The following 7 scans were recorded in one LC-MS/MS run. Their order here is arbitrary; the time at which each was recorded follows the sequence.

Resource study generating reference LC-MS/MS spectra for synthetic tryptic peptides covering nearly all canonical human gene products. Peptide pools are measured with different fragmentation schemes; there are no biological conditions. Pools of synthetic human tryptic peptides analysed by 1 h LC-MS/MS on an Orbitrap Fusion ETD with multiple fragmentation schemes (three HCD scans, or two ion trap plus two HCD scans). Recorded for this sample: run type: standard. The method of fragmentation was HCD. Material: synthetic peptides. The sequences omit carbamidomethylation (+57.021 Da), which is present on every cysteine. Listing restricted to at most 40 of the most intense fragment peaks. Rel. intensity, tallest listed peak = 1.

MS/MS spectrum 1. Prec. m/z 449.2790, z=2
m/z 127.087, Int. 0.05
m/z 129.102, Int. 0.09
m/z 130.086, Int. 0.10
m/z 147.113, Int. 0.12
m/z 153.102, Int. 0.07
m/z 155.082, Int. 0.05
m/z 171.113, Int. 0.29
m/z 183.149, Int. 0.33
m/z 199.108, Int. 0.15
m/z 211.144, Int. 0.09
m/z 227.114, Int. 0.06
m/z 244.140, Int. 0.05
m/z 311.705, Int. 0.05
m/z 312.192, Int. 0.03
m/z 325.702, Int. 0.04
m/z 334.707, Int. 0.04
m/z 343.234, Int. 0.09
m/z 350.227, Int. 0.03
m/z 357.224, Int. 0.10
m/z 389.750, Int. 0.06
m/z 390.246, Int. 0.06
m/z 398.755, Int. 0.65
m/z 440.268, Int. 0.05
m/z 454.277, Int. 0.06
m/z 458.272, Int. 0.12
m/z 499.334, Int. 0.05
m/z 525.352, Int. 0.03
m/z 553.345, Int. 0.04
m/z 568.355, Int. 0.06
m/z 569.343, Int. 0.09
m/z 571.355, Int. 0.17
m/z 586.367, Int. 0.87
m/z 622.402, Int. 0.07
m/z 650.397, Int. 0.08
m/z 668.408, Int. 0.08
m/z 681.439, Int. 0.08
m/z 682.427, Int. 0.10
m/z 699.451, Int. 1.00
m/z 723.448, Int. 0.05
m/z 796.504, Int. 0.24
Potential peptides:
1) TPLSRPVK	0.99
Explained peaks:
m/z 127.087, Int. 0.05 unassigned
m/z 129.102, Int. 0.09 y1-H2O
m/z 130.086, Int. 0.10 y1-NH3
m/z 147.113, Int. 0.12 y1
m/z 153.102, Int. 0.07 unassigned
m/z 155.082, Int. 0.05 unassigned
m/z 171.113, Int. 0.29 a2
m/z 183.149, Int. 0.33 int(PL-CO)
m/z 199.108, Int. 0.15 b2
m/z 211.144, Int. 0.09 int(PL)
m/z 227.114, Int. 0.06 unassigned
m/z 244.140, Int. 0.05 int(SR)
m/z 311.705, Int. 0.05 unassigned
m/z 312.192, Int. 0.03 b3
m/z 325.702, Int. 0.04 unassigned
m/z 334.707, Int. 0.04 unassigned
m/z 343.234, Int. 0.09 y3
m/z 350.227, Int. 0.03 y6++
m/z 357.224, Int. 0.10 int(LSR)
m/z 389.750, Int. 0.06 y7-H2O++
m/z 390.246, Int. 0.06 y7-NH3++
m/z 398.755, Int. 0.65 y7++
m/z 440.268, Int. 0.05 unassigned
m/z 454.277, Int. 0.06 int(PLSR)
m/z 458.272, Int. 0.12 unassigned
m/z 499.334, Int. 0.05 y4
m/z 525.352, Int. 0.03 unassigned
m/z 553.345, Int. 0.04 unassigned
m/z 568.355, Int. 0.06 y5-H2O
m/z 569.343, Int. 0.09 y5-NH3
m/z 571.355, Int. 0.17 unassigned
m/z 586.367, Int. 0.87 y5
m/z 622.402, Int. 0.07 unassigned
m/z 650.397, Int. 0.08 int(PLSRPV)
m/z 668.408, Int. 0.08 unassigned
m/z 681.439, Int. 0.08 y6-H2O
m/z 682.427, Int. 0.10 y6-NH3
m/z 699.451, Int. 1.00 y6
m/z 723.448, Int. 0.05 unassigned
m/z 796.504, Int. 0.24 y7
RT: 15.2 min

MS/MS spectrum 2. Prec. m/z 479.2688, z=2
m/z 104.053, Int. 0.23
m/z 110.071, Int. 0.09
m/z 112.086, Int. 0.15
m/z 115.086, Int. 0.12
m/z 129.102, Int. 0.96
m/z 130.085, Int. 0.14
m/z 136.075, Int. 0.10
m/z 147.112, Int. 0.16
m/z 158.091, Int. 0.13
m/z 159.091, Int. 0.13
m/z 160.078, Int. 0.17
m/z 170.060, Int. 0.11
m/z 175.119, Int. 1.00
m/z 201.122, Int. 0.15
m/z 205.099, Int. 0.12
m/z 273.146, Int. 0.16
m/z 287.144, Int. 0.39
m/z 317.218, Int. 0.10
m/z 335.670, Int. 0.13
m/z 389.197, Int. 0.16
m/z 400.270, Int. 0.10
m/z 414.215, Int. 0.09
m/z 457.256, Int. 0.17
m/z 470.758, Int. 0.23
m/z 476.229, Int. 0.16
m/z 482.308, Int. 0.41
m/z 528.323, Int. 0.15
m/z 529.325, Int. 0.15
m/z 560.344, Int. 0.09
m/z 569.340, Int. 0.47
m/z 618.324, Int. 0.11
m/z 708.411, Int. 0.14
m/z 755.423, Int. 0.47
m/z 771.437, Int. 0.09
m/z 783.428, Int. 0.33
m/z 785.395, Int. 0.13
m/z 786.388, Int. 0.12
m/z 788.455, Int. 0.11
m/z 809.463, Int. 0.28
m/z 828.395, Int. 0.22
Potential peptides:
1) MTRSPPLR	0.99
Explained peaks:
m/z 104.053, Int. 0.23 immonium M
m/z 110.071, Int. 0.09 unassigned
m/z 112.086, Int. 0.15 immonium R-NH3
m/z 115.086, Int. 0.12 unassigned
m/z 129.102, Int. 0.96 unassigned
m/z 130.085, Int. 0.14 unassigned
m/z 136.075, Int. 0.10 unassigned
m/z 147.112, Int. 0.16 unassigned
m/z 158.091, Int. 0.13 y1-NH3
m/z 159.091, Int. 0.13 unassigned
m/z 160.078, Int. 0.17 unassigned
m/z 170.060, Int. 0.11 unassigned
m/z 175.119, Int. 1.00 y1
m/z 201.122, Int. 0.15 unassigned
m/z 205.099, Int. 0.12 a2
m/z 273.146, Int. 0.16 unassigned
m/z 287.144, Int. 0.39 b5++
m/z 317.218, Int. 0.10 unassigned
m/z 335.670, Int. 0.13 b6++
m/z 389.197, Int. 0.16 b3
m/z 400.270, Int. 0.10 unassigned
m/z 414.215, Int. 0.09 unassigned
m/z 457.256, Int. 0.17 unassigned
m/z 470.758, Int. 0.23 precursor-NH3++
m/z 476.229, Int. 0.16 b4
m/z 482.308, Int. 0.41 y4
m/z 528.323, Int. 0.15 unassigned
m/z 529.325, Int. 0.15 unassigned
m/z 560.344, Int. 0.09 unassigned
m/z 569.340, Int. 0.47 y5
m/z 618.324, Int. 0.11 unassigned
m/z 708.411, Int. 0.14 y6-NH3
m/z 755.423, Int. 0.47 unassigned
m/z 771.437, Int. 0.09 unassigned
m/z 783.428, Int. 0.33 unassigned
m/z 785.395, Int. 0.13 unassigned
m/z 786.388, Int. 0.12 unassigned
m/z 788.455, Int. 0.11 unassigned
m/z 809.463, Int. 0.28 y7-NH3
m/z 828.395, Int. 0.22 unassigned
RT: 16.2 min

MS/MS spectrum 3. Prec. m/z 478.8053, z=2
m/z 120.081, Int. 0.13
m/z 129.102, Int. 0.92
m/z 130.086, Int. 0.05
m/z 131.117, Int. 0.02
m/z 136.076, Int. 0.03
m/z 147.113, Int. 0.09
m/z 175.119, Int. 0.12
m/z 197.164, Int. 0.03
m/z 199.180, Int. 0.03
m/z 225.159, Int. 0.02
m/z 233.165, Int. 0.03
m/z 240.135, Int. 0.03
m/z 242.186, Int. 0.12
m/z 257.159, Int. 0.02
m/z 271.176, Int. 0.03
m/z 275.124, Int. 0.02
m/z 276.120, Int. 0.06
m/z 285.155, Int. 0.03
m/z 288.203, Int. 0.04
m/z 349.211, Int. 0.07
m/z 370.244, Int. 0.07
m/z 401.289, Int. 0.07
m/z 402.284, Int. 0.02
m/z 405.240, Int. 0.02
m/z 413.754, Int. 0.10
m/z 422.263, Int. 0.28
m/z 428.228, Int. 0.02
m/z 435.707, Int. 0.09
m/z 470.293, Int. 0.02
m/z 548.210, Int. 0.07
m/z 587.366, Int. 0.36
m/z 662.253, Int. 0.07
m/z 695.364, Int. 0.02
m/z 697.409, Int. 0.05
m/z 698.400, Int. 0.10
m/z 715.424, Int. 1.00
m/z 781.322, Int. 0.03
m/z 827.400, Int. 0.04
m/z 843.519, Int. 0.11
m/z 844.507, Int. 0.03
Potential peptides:
1) IKQWILR	0.99
Explained peaks:
m/z 120.081, Int. 0.13 unassigned
m/z 129.102, Int. 0.92 unassigned
m/z 130.086, Int. 0.05 unassigned
m/z 131.117, Int. 0.02 unassigned
m/z 136.076, Int. 0.03 unassigned
m/z 147.113, Int. 0.09 unassigned
m/z 175.119, Int. 0.12 y1
m/z 197.164, Int. 0.03 unassigned
m/z 199.180, Int. 0.03 unassigned
m/z 225.159, Int. 0.02 b2-NH3
m/z 233.165, Int. 0.03 unassigned
m/z 240.135, Int. 0.03 unassigned
m/z 242.186, Int. 0.12 b2
m/z 257.159, Int. 0.02 int(KQ)
m/z 271.176, Int. 0.03 y2-NH3
m/z 275.124, Int. 0.02 unassigned
m/z 276.120, Int. 0.06 unassigned
m/z 285.155, Int. 0.03 unassigned
m/z 288.203, Int. 0.04 y2
m/z 349.211, Int. 0.07 unassigned
m/z 370.244, Int. 0.07 b3
m/z 401.289, Int. 0.07 y3
m/z 402.284, Int. 0.02 unassigned
m/z 405.240, Int. 0.02 unassigned
m/z 413.754, Int. 0.10 y6-NH3++
m/z 422.263, Int. 0.28 y6++
m/z 428.228, Int. 0.02 int(QWI)
m/z 435.707, Int. 0.09 unassigned
m/z 470.293, Int. 0.02 precursor-NH3++
m/z 548.210, Int. 0.07 unassigned
m/z 587.366, Int. 0.36 y4
m/z 662.253, Int. 0.07 unassigned
m/z 695.364, Int. 0.02 unassigned
m/z 697.409, Int. 0.05 unassigned
m/z 698.400, Int. 0.10 y5-NH3
m/z 715.424, Int. 1.00 y5
m/z 781.322, Int. 0.03 unassigned
m/z 827.400, Int. 0.04 unassigned
m/z 843.519, Int. 0.11 y6
m/z 844.507, Int. 0.03 unassigned
RT: 32.4 min

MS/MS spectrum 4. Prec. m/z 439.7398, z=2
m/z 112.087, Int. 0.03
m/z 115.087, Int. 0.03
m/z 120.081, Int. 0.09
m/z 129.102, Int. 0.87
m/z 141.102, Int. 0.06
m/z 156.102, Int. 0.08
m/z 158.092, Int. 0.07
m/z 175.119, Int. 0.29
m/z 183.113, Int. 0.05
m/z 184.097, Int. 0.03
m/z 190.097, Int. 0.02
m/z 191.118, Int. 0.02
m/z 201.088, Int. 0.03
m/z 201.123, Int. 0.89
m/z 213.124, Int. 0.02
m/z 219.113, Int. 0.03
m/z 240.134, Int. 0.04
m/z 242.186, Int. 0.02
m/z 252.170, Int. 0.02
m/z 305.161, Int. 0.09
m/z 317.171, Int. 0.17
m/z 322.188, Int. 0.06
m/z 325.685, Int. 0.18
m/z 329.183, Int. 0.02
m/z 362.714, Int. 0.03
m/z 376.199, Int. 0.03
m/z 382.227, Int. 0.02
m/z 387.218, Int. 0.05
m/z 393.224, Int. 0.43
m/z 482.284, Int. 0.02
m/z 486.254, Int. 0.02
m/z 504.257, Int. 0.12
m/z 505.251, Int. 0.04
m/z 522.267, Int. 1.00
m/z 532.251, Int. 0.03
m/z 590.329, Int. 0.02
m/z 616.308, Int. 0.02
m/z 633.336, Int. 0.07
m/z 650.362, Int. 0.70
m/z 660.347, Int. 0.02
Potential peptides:
1) DIKEAFR	0.99
Explained peaks:
m/z 112.087, Int. 0.03 immonium R-NH3
m/z 115.087, Int. 0.03 unassigned
m/z 120.081, Int. 0.09 immonium F
m/z 129.102, Int. 0.87 unassigned
m/z 141.102, Int. 0.06 unassigned
m/z 156.102, Int. 0.08 unassigned
m/z 158.092, Int. 0.07 y1-NH3
m/z 175.119, Int. 0.29 y1
m/z 183.113, Int. 0.05 unassigned
m/z 184.097, Int. 0.03 unassigned
m/z 190.097, Int. 0.02 unassigned
m/z 191.118, Int. 0.02 int(AF-CO)
m/z 201.088, Int. 0.03 int(EA)
m/z 201.123, Int. 0.89 a2
m/z 213.124, Int. 0.02 unassigned
m/z 219.113, Int. 0.03 int(AF)
m/z 240.134, Int. 0.04 unassigned
m/z 242.186, Int. 0.02 int(IK)
m/z 252.170, Int. 0.02 unassigned
m/z 305.161, Int. 0.09 y2-NH3
m/z 317.171, Int. 0.17 y5-NH3++
m/z 322.188, Int. 0.06 y2
m/z 325.685, Int. 0.18 y5++
m/z 329.183, Int. 0.02 int(KEA)
m/z 362.714, Int. 0.03 unassigned
m/z 376.199, Int. 0.03 y3-NH3
m/z 382.227, Int. 0.02 y6++
m/z 387.218, Int. 0.05 unassigned
m/z 393.224, Int. 0.43 y3
m/z 482.284, Int. 0.02 unassigned
m/z 486.254, Int. 0.02 b4
m/z 504.257, Int. 0.12 y4-H2O
m/z 505.251, Int. 0.04 unassigned
m/z 522.267, Int. 1.00 y4
m/z 532.251, Int. 0.03 unassigned
m/z 590.329, Int. 0.02 unassigned
m/z 616.308, Int. 0.02 unassigned
m/z 633.336, Int. 0.07 y5-NH3
m/z 650.362, Int. 0.70 y5
m/z 660.347, Int. 0.02 unassigned
RT: 25.3 min

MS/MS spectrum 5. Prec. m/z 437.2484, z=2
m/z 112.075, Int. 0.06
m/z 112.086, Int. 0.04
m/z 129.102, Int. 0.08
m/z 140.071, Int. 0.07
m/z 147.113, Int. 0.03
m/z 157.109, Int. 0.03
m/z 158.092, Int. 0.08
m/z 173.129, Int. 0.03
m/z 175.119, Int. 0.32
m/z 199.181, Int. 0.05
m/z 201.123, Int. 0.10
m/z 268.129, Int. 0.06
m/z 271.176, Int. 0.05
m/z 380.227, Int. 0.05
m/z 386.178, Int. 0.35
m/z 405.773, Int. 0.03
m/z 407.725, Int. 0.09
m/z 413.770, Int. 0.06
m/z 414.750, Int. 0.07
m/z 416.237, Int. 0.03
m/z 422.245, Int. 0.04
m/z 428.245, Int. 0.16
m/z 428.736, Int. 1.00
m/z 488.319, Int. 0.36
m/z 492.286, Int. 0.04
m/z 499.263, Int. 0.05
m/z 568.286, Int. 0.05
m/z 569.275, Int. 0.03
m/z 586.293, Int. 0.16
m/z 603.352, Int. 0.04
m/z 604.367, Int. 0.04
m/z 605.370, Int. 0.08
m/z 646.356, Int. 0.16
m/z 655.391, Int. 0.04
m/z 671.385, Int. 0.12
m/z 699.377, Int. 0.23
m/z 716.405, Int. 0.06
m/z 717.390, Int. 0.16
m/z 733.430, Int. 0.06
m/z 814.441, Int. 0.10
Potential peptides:
1) RNDLSLR	0.99
Explained peaks:
m/z 112.075, Int. 0.06 unassigned
m/z 112.086, Int. 0.04 immonium R-NH3
m/z 129.102, Int. 0.08 unassigned
m/z 140.071, Int. 0.07 unassigned
m/z 147.113, Int. 0.03 unassigned
m/z 157.109, Int. 0.03 y1-H2O
m/z 158.092, Int. 0.08 y1-NH3
m/z 173.129, Int. 0.03 int(LS-CO)
m/z 175.119, Int. 0.32 y1
m/z 199.181, Int. 0.05 unassigned
m/z 201.123, Int. 0.10 int(LS)
m/z 268.129, Int. 0.06 unassigned
m/z 271.176, Int. 0.05 y2-NH3
m/z 380.227, Int. 0.05 unassigned
m/z 386.178, Int. 0.35 b3
m/z 405.773, Int. 0.03 unassigned
m/z 407.725, Int. 0.09 unassigned
m/z 413.770, Int. 0.06 unassigned
m/z 414.750, Int. 0.07 unassigned
m/z 416.237, Int. 0.03 unassigned
m/z 422.245, Int. 0.04 unassigned
m/z 428.245, Int. 0.16 precursor-H2O++
m/z 428.736, Int. 1.00 precursor-NH3++
m/z 488.319, Int. 0.36 y4
m/z 492.286, Int. 0.04 unassigned
m/z 499.263, Int. 0.05 b4
m/z 568.286, Int. 0.05 b5-H2O
m/z 569.275, Int. 0.03 unassigned
m/z 586.293, Int. 0.16 b5
m/z 603.352, Int. 0.04 y5
m/z 604.367, Int. 0.04 unassigned
m/z 605.370, Int. 0.08 unassigned
m/z 646.356, Int. 0.16 unassigned
m/z 655.391, Int. 0.04 unassigned
m/z 671.385, Int. 0.12 a6
m/z 699.377, Int. 0.23 b6
m/z 716.405, Int. 0.06 unassigned
m/z 717.390, Int. 0.16 y6
m/z 733.430, Int. 0.06 unassigned
m/z 814.441, Int. 0.10 unassigned
RT: 20.2 min

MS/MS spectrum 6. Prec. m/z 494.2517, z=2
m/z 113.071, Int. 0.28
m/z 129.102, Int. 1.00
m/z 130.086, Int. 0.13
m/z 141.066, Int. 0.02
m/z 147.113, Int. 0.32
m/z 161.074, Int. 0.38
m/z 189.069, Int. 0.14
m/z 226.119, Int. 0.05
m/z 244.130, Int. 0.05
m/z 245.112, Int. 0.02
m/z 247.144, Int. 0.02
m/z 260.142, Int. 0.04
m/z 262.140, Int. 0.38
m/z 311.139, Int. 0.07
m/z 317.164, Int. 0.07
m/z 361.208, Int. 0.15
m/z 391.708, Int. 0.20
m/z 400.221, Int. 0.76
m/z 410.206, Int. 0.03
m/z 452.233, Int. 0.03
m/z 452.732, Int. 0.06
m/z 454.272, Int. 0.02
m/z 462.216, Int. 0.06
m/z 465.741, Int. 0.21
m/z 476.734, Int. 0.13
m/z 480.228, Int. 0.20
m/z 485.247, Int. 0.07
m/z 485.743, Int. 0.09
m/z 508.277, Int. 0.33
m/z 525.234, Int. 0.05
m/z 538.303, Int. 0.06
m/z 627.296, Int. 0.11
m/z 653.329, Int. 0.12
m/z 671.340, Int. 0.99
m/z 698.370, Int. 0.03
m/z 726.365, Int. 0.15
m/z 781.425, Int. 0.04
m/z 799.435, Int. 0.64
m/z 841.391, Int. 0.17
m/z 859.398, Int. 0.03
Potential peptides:
1) GMKYFVDK	0.99
Explained peaks:
m/z 113.071, Int. 0.28 unassigned
m/z 129.102, Int. 1.00 y1-H2O
m/z 130.086, Int. 0.13 y1-NH3
m/z 141.066, Int. 0.02 unassigned
m/z 147.113, Int. 0.32 y1
m/z 161.074, Int. 0.38 a2
m/z 189.069, Int. 0.14 b2
m/z 226.119, Int. 0.05 unassigned
m/z 244.130, Int. 0.05 y2-H2O
m/z 245.112, Int. 0.02 y2-NH3
m/z 247.144, Int. 0.02 int(FV)
m/z 260.142, Int. 0.04 int(MK)
m/z 262.140, Int. 0.38 y2
m/z 311.139, Int. 0.07 int(YF)
m/z 317.164, Int. 0.07 b3
m/z 361.208, Int. 0.15 y3
m/z 391.708, Int. 0.20 y6-NH3++
m/z 400.221, Int. 0.76 y6++
m/z 410.206, Int. 0.03 int(YFV)
m/z 452.233, Int. 0.03 a4
m/z 452.732, Int. 0.06 unassigned
m/z 454.272, Int. 0.02 unassigned
m/z 462.216, Int. 0.06 b4-H2O
m/z 465.741, Int. 0.21 y7++
m/z 476.734, Int. 0.13 unassigned
m/z 480.228, Int. 0.20 b4
m/z 485.247, Int. 0.07 precursor-H2O++
m/z 485.743, Int. 0.09 precursor-NH3++
m/z 508.277, Int. 0.33 y4
m/z 525.234, Int. 0.05 int(YFVD)
m/z 538.303, Int. 0.06 int(KYFV)
m/z 627.296, Int. 0.11 b5
m/z 653.329, Int. 0.12 y5-H2O
m/z 671.340, Int. 0.99 y5
m/z 698.370, Int. 0.03 a6
m/z 726.365, Int. 0.15 b6
m/z 781.425, Int. 0.04 y6-H2O
m/z 799.435, Int. 0.64 y6
m/z 841.391, Int. 0.17 b7
m/z 859.398, Int. 0.03 unassigned
RT: 25.5 min

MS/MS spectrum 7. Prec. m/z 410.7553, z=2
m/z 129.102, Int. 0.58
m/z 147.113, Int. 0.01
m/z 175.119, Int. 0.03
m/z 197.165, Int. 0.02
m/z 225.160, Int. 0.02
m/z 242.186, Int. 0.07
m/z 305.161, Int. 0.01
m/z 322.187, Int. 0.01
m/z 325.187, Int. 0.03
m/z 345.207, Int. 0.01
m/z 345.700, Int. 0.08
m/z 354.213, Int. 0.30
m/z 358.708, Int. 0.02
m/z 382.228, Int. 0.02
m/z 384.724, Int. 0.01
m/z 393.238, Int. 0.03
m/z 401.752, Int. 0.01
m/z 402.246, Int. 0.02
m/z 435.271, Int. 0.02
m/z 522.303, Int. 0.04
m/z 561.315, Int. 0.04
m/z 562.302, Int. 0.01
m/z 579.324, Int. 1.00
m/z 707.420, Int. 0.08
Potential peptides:
1) LKGSIFR	0.99
Explained peaks:
m/z 129.102, Int. 0.58 unassigned
m/z 147.113, Int. 0.01 unassigned
m/z 175.119, Int. 0.03 y1
m/z 197.165, Int. 0.02 unassigned
m/z 225.160, Int. 0.02 b2-NH3
m/z 242.186, Int. 0.07 b2
m/z 305.161, Int. 0.01 y2-NH3
m/z 322.187, Int. 0.01 y2
m/z 325.187, Int. 0.03 unassigned
m/z 345.207, Int. 0.01 y6-H2O++
m/z 345.700, Int. 0.08 y6-NH3++
m/z 354.213, Int. 0.30 y6++
m/z 358.708, Int. 0.02 unassigned
m/z 382.228, Int. 0.02 unassigned
m/z 384.724, Int. 0.01 unassigned
m/z 393.238, Int. 0.03 unassigned
m/z 401.752, Int. 0.01 precursor-H2O++
m/z 402.246, Int. 0.02 precursor-NH3++
m/z 435.271, Int. 0.02 y3
m/z 522.303, Int. 0.04 y4
m/z 561.315, Int. 0.04 y5-H2O
m/z 562.302, Int. 0.01 y5-NH3
m/z 579.324, Int. 1.00 y5
m/z 707.420, Int. 0.08 y6
RT: 27.7 min